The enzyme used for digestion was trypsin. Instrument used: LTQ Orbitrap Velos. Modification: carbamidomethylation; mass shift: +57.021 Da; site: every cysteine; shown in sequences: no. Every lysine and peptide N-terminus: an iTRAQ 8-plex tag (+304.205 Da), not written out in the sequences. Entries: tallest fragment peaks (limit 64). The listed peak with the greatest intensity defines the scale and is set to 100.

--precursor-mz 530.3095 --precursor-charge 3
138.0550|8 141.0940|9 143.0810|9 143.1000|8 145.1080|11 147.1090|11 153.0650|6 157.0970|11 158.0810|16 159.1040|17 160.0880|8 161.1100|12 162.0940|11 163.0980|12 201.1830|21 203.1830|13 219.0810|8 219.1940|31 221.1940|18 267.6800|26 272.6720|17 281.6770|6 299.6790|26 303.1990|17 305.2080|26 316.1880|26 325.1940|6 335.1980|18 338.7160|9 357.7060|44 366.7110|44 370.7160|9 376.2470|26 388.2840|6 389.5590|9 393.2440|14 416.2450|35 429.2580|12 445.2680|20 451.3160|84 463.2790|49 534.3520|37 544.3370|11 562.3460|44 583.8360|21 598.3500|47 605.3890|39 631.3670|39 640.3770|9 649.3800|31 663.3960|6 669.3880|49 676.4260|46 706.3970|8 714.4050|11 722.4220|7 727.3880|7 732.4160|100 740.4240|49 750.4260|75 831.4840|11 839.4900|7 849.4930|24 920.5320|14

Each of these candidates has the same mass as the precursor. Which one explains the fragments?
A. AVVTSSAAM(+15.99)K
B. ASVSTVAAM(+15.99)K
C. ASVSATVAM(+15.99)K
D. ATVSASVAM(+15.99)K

Option B.

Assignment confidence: 0.99
Interpreted peaks: b5-H2O at 732.4160, y1 at 451.3160, b5 at 750.4260, y4 at 740.4240, y3 at 669.3880, b2 at 463.2790, y2 at 598.3500, y4-CH4SO at 676.4260, b3 at 562.3460, b4-H2O at 631.3670, y3-CH4SO at 605.3890, a3 at 534.3520, b4 at 649.3800, y2 2+ at 299.6790, y2-CH4SO 2+ at 267.6800, b1 at 376.2470, b6 at 849.4930, b2-H2O at 445.2680, y3 2+ at 335.1980, y3-CH4SO 2+ at 303.1990, b7 at 920.5320, b3-H2O at 544.3370, b6-H2O at 831.4840, y4 2+ at 370.7160, internal AA at 143.0810, y4-CH4SO 2+ at 338.7160, y5 at 839.4900